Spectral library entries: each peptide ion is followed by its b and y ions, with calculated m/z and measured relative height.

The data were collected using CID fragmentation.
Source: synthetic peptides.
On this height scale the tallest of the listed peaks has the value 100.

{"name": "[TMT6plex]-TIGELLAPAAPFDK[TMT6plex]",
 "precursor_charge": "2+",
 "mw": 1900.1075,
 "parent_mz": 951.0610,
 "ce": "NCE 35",
 "mzs": [331.218, 376.276, 444.302, 491.303, 501.323, 630.366, 638.371, 735.424, 743.450, 785.956, 806.461, 856.534, 877.498, 927.571, 974.551, 1024.624, 1045.588, 1095.661, 1158.672, 1166.698, 1271.756, 1400.799, 1457.820, 1525.846, 1570.904],
 "intensities": [3, 34, 5, 3, 3, 22, 2, 42, 32, 3, 14, 59, 6, 100, 90, 2, 35, 7, 14, 15, 9, 1, 5, 9, 1],
 "annotation": ["b1", "y1", "b2", "y2", "b3", "b4", "y3", "y4", "b5", "y13^2+", "y5", "b6", "y6", "b7", "y7", "b8", "y8", "b9", "y9", "b10", "y10", "y11", "y12", "b13", "y13"]}

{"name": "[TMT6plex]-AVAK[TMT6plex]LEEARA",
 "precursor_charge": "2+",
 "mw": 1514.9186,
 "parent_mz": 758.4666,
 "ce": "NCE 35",
 "mzs": [246.156, 301.207, 317.193, 344.685, 400.276, 446.236, 471.313, 523.314, 535.852, 558.832, 575.278, 600.374, 608.367, 635.892, 688.362, 713.943, 828.571, 941.655, 1045.620, 1070.697, 1116.657, 1199.740, 1215.726, 1270.777],
 "intensities": [4, 9, 21, 17, 8, 11, 7, 2, 12, 3, 3, 13, 6, 12, 6, 100, 9, 7, 8, 23, 12, 35, 10, 6],
 "annotation": ["y2", "b1", "y3", "y6^2+", "b2", "y4", "b3", "y7^2+", "b6^2+", "y8^2+", "y5", "b7^2+", "y9^2+", "b8^2+", "y6", "b9^2+", "b4", "b5", "y7", "b6", "y8", "b7", "y9", "b8"]}

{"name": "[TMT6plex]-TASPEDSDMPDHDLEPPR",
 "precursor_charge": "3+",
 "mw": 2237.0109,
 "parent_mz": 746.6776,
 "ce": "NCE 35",
 "mzs": [272.172, 331.218, 369.224, 402.255, 432.222, 489.287, 489.736, 498.267, 538.262, 586.340, 603.782, 611.351, 661.296, 704.812, 715.382, 726.378, 756.827, 762.325, 814.341, 830.409, 863.437, 870.883, 875.373, 917.441, 918.889, 935.404, 954.407, 978.464, 983.931, 1032.468, 1075.517, 1163.509, 1206.557, 1375.589],
 "intensities": [2, 2, 55, 3, 14, 22, 5, 7, 32, 3, 71, 18, 6, 38, 53, 36, 5, 5, 31, 29, 11, 17, 4, 5, 2, 100, 2, 8, 1, 71, 30, 27, 2, 5],
 "annotation": ["y2", "b1", "y3", "b2", "y7^2+", "b3", "y8^2+", "y4", "y9^2+", "b4", "y10^2+", "y5", "y11^2+", "y12^2+", "b5", "y6", "b12^2+", "y13^2+", "b13^2+", "b6", "y7", "b14^2+", "y15^2+", "b7", "y16^2+", "b15^2+", "y17^2+", "y8", "b16^2+", "b8", "y9", "b9", "y10", "b11"]}

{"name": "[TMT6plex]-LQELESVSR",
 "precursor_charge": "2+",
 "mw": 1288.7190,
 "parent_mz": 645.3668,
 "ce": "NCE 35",
 "mzs": [262.151, 343.254, 361.219, 448.251, 471.313, 577.294, 600.355, 690.378, 713.440, 819.421, 842.482, 929.514, 947.479, 1028.583, 1115.615],
 "intensities": [4, 31, 4, 91, 22, 12, 71, 55, 37, 23, 100, 45, 59, 20, 31],
 "annotation": ["y2", "b1", "y3", "y4", "b2", "y5", "b3", "y6", "b4", "y7", "b5", "b6", "y8", "b7", "b8"]}

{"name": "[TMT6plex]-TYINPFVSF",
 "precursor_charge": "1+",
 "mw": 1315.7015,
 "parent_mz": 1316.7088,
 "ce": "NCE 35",
 "mzs": [494.281, 596.308, 607.365, 710.351, 721.408, 818.461, 965.529, 1064.598, 1151.630],
 "intensities": [14, 2, 26, 1, 72, 8, 51, 100, 39],
 "annotation": ["b2", "y5", "b3", "y6", "b4", "b5", "b6", "b7", "b8"]}

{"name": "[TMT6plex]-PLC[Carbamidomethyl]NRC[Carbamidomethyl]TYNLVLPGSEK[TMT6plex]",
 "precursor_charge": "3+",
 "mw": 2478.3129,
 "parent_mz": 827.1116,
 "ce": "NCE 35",
 "mzs": [373.716, 376.276, 430.258, 435.745, 440.307, 479.792, 505.318, 515.760, 536.334, 566.284, 592.350, 593.356, 600.338, 647.815, 649.372, 674.887, 704.837, 714.381, 725.411, 746.425, 761.379, 810.913, 859.509, 867.455, 883.477, 915.981, 940.499, 944.492, 958.577, 988.008, 1020.514, 1030.512, 1052.530, 1071.661, 1131.560, 1185.704, 1294.623, 1521.750, 1620.819, 1733.903],
 "intensities": [12, 32, 8, 4, 3, 11, 11, 1, 1, 7, 9, 1, 8, 7, 14, 11, 29, 7, 5, 96, 64, 75, 21, 100, 4, 8, 5, 4, 12, 5, 7, 5, 12, 4, 7, 1, 4, 1, 1, 7],
 "annotation": ["y5^2+", "y1", "y6^2+", "b5^2+", "b2", "y7^2+", "y2", "b6^2+", "y8^2+", "b7^2+", "y3", "y9^2+", "b3", "b8^2+", "y4", "y10^2+", "b9^2+", "b4", "y11^2+", "y5", "b10^2+", "b11^2+", "y6", "b12^2+", "y13^2+", "b13^2+", "y14^2+", "b14^2+", "y7", "b15^2+", "y15^2+", "b6", "b16^2+", "y8", "b7", "y9", "b8", "b10", "b11", "b12"]}

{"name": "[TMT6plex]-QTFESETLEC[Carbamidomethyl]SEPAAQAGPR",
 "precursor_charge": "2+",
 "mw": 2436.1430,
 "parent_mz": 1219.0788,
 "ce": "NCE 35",
 "mzs": [358.229, 400.230, 459.276, 528.289, 599.326, 606.345, 735.387, 767.416, 822.419, 896.458, 916.410, 951.462, 983.490, 1040.468, 1052.510, 1143.521, 1165.594, 1272.564, 1294.636, 1385.648, 1454.667, 1486.695, 1541.699, 1615.738, 1670.742, 1702.770, 1767.794, 1831.813, 1838.832, 1909.869, 1978.881],
 "intensities": [4, 3, 6, 4, 2, 15, 42, 100, 14, 11, 3, 31, 33, 2, 28, 65, 25, 41, 51, 26, 16, 48, 12, 9, 51, 50, 1, 17, 5, 7, 12],
 "annotation": ["b1", "y4", "b2", "y5", "y6", "b3", "b4", "y8", "b5", "y9", "y17^2+", "b6", "y10", "y19^2+", "b7", "y11", "b8", "y12", "b9", "y13", "b10", "y14", "b11", "y15", "b12", "y16", "b13", "y17", "b14", "b15", "y18"]}

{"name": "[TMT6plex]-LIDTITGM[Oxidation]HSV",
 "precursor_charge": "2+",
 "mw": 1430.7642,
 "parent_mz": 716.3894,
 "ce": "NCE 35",
 "mzs": [324.145, 342.177, 343.254, 456.338, 546.234, 571.365, 614.334, 647.282, 657.850, 672.413, 785.497, 861.413, 886.545, 943.566, 976.440, 1089.525, 1090.602],
 "intensities": [5, 10, 10, 5, 5, 38, 45, 12, 100, 7, 17, 29, 12, 7, 2, 14, 33],
 "annotation": ["y6^2+", "y3", "b1", "b2", "y5", "b3", "b9^2+", "y6", "b10^2+", "b4", "b5", "y8", "b6", "b7", "y9", "y10", "b8"]}

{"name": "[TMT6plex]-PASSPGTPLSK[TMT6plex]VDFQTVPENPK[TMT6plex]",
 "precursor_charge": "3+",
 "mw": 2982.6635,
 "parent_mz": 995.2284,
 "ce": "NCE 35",
 "mzs": [376.276, 398.260, 407.237, 456.771, 473.328, 485.292, 571.324, 572.324, 587.371, 669.377, 702.372, 716.414, 726.398, 741.440, 751.906, 790.974, 813.467, 827.446, 848.488, 912.535, 922.022, 924.499, 930.535, 974.051, 1013.583, 1036.575, 1037.583, 1079.120, 1086.109, 1124.615, 1129.643, 1134.636, 1141.641, 1158.154, 1199.157, 1206.681, 1250.197, 1256.178, 1288.710, 1293.713, 1304.705, 1329.231, 1403.737, 1580.941, 1695.968],
 "intensities": [11, 8, 1, 1, 24, 7, 2, 13, 12, 2, 2, 5, 2, 12, 1, 22, 100, 11, 83, 11, 14, 4, 20, 40, 12, 34, 6, 9, 99, 12, 3, 1, 5, 3, 18, 29, 13, 20, 26, 9, 7, 2, 7, 1, 2],
 "annotation": ["y1", "b2", "y5^2+", "y6^2+", "y2", "b3", "y8^2+", "b4", "y3", "b5", "y10^2+", "y4", "b6", "b11^2+", "y11^2+", "b12^2+", "y5", "b7", "b13^2+", "y6", "b14^2+", "b8", "y12^2+", "y13^2+", "y7", "b16^2+", "b9", "y15^2+", "b17^2+", "b10", "y16^2+", "b18^2+", "y8", "y17^2+", "b19^2+", "y18^2+", "y19^2+", "b20^2+", "y9", "y20^2+", "b21^2+", "y21^2+", "y10", "b12", "b13"]}

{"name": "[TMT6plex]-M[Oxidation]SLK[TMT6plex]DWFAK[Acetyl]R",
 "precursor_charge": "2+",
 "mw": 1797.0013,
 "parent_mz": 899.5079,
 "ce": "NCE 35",
 "mzs": [345.224, 375.208, 377.206, 416.262, 464.238, 563.330, 577.322, 611.351, 618.347, 667.893, 711.409, 727.399, 749.409, 812.452, 864.436, 934.580, 1049.607, 1221.694, 1235.686, 1334.778, 1382.754, 1421.810, 1623.897],
 "intensities": [1, 1, 5, 2, 2, 2, 2, 3, 1, 4, 13, 2, 100, 5, 4, 3, 44, 3, 2, 2, 1, 5, 5],
 "annotation": ["y2", "y5^2+", "b1", "y3", "b2", "y4", "b3", "y7^2+", "b6^2+", "y8^2+", "y9^2+", "b8^2+", "y5", "b9^2+", "y6", "b4", "b5", "y7", "b6", "y8", "b7", "y9", "b9"]}

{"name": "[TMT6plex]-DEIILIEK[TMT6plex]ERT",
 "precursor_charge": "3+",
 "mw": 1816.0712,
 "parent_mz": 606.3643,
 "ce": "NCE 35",
 "mzs": [276.167, 345.197, 381.737, 446.258, 474.240, 502.801, 559.343, 587.324, 615.885, 672.427, 700.408, 706.942, 736.948, 762.467, 771.463, 813.492, 891.510, 926.576, 1004.594, 1055.619, 1117.678],
 "intensities": [16, 20, 32, 8, 24, 8, 12, 36, 4, 16, 52, 24, 44, 8, 100, 44, 8, 8, 8, 12, 4],
 "annotation": ["y2", "b1", "y4^2+", "y5^2+", "b2", "y6^2+", "y7^2+", "b3", "y8^2+", "y9^2+", "b4", "b8^2+", "y10^2+", "y4", "b9^2+", "b5", "y5", "b6", "y6", "b7", "y7"]}

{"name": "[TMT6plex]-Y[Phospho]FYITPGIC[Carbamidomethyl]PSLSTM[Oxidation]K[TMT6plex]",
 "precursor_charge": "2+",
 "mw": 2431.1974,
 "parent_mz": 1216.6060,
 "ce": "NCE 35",
 "mzs": [376.276, 473.200, 523.311, 620.268, 624.359, 711.391, 718.378, 783.332, 824.475, 896.416, 911.507, 980.510, 997.463, 1008.560, 1094.516, 1151.538, 1168.590, 1264.622, 1281.674, 1338.696, 1424.652, 1435.749, 1536.796, 1649.880, 1721.821, 1812.944, 1960.012],
 "intensities": [2, 6, 2, 7, 2, 6, 2, 25, 3, 60, 1, 34, 25, 28, 2, 12, 31, 26, 4, 7, 16, 100, 42, 6, 1, 4, 3],
 "annotation": ["y1", "b1", "y2", "b2", "y3", "y4", "y11^2+", "b3", "y5", "b4", "y6", "y15^2+", "b5", "y7", "b6", "b7", "y8", "b8", "y9", "y10", "b9", "y11", "y12", "y13", "b12", "y14", "y15"]}

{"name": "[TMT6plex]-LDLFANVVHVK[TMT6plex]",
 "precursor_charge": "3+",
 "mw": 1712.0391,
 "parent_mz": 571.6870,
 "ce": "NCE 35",
 "mzs": [238.176, 306.705, 343.254, 356.239, 376.276, 405.774, 458.281, 462.795, 475.344, 498.314, 612.403, 619.858, 628.390, 669.393, 685.903, 711.471, 718.434, 789.471, 903.514, 1002.582, 1101.651],
 "intensities": [2, 64, 2, 19, 83, 2, 17, 5, 72, 3, 100, 95, 16, 51, 4, 22, 16, 13, 40, 19, 27],
 "annotation": ["y2^2+", "y3^2+", "b1", "y4^2+", "y1", "y5^2+", "b2", "y6^2+", "y2", "y7^2+", "y3", "b9^2+", "y9^2+", "b10^2+", "y10^2+", "y4", "b4", "b5", "b6", "b7", "b8"]}

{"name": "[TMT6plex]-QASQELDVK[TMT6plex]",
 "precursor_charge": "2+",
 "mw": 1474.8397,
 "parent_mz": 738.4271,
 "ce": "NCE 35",
 "mzs": [358.229, 376.276, 429.266, 475.344, 516.298, 559.816, 590.371, 644.357, 703.455, 773.399, 832.498, 886.483, 960.556, 1001.510, 1047.588, 1100.578, 1118.625],
 "intensities": [18, 17, 11, 92, 7, 2, 10, 7, 15, 17, 7, 11, 5, 100, 15, 15, 26],
 "annotation": ["b1", "y1", "b2", "y2", "b3", "y8^2+", "y3", "b4", "y4", "b5", "y5", "b6", "y6", "b7", "y7", "b8", "y8"]}